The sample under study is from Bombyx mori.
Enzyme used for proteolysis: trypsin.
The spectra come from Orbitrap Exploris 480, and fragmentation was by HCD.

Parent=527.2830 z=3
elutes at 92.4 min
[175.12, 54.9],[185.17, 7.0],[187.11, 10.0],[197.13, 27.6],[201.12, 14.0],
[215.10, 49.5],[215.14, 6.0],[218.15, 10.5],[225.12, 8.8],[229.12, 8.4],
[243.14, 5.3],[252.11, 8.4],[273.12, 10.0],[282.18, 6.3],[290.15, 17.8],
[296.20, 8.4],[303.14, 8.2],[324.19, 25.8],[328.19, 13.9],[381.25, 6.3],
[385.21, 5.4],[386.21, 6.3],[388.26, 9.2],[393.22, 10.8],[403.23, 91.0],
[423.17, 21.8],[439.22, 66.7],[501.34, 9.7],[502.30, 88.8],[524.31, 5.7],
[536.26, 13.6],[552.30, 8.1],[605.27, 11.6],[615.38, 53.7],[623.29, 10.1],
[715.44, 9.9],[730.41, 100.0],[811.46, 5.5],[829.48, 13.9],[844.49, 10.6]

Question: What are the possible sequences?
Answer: HNGNISLEDVIGIAK
Reliability: 0.90

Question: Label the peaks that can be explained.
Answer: 201.12 is y(2)-NH3 | 218.15 is y(2) | 252.11 is b(2) | 303.14 is b(6)-H2O(2+) | 388.26 is y(4) | 423.17 is b(4) | 501.34 is y(5) | 536.26 is b(5) | 623.29 is b(6) | 715.44 is y(7)

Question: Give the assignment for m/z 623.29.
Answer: That's b(6) at m/z 623.29, in other words the first 6 residues (HNGNIS), charge 1+.